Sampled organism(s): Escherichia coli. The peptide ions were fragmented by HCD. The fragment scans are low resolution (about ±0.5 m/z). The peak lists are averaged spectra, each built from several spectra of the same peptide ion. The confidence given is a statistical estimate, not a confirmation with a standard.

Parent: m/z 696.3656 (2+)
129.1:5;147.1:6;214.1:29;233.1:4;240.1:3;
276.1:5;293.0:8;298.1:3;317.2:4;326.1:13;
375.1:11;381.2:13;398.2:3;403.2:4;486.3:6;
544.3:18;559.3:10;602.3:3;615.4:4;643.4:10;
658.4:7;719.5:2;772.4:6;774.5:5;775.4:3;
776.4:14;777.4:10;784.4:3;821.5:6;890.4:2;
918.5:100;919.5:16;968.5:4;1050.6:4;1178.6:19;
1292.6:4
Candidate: VNEMPYVLAVEK
Conf.: 0.99
PTMs: none
Formula: C63H102N14O19S
Theoretical neutral mass: 1390.7166 Da
Explained intensity: 64%
Bond coverage: 9 of 11
Protein's organism: Escherichia coli
Ions assigned:
* 129.1 = y1-H2O
* 147.1 = y1
* 214.1 = b2
* 276.1 = y2
* 326.1 = b3-NH3
* 375.1 = y3
* 559.3 = y5
* 658.4 = y6
* 821.5 = y7
* 918.5 = y8
* 919.5 = y8 iso1
* 1178.6 = y10
* 1292.6 = y11